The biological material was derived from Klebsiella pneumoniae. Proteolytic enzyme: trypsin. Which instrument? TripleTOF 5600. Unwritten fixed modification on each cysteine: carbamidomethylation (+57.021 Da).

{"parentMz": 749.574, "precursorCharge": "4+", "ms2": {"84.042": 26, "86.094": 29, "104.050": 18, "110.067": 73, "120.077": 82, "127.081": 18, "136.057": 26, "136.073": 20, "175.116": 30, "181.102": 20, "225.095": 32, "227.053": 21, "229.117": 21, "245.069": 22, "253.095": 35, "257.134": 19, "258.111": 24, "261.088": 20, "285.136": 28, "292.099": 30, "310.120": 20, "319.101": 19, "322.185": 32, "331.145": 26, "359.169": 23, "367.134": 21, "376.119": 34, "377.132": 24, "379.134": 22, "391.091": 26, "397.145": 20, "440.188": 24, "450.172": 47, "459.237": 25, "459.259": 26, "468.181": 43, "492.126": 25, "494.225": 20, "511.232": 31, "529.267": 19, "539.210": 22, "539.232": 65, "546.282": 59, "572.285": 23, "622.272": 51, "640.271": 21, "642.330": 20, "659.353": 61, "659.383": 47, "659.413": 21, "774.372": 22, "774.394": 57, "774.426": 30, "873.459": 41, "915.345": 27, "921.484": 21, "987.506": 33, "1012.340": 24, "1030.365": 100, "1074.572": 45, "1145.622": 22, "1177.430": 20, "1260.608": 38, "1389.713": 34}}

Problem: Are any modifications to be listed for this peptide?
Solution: No, there is none to report.

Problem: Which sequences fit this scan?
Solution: HDGSAATCDDFVQAMEDASNVDLSHFR - confident

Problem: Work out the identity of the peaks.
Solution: b10 1030.365, b6 539.232, y5 659.353, y4 546.282, y6 774.394, b7-H2O 622.272, b5-H2O 450.172, b5 468.181, y7 873.459, y11 1260.608, b2 253.095, int. MED 376.119, y8 987.506, a2 225.095, y2 322.185, a6 511.232, y1 175.116, b3-H2O 292.099, Imm-L/I 86.094, int. HF 285.136, b9 915.345, int. QAM 331.145, int. CDD 391.091, y3 459.237, a5 440.188, b10-H2O 1012.340, b4-H2O 379.134, b7 640.271, b3 310.120, b4 397.145, y5-NH3 642.330, b11 1177.430, y9-NH3++ 529.267, Imm-M 104.050

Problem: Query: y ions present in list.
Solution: y1, y2, y3, y4, y5, y6, y7, y8 and y11.

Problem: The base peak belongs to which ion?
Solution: Peak at m/z 1030.365, assigned b10: the first 10 residues (HDGSAATCDD), charge 1+.

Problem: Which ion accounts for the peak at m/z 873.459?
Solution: The peak at m/z 873.459 belongs to y7, i.e. the last 7 residues (VDLSHFR), charge 1+.

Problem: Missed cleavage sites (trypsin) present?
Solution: None were missed.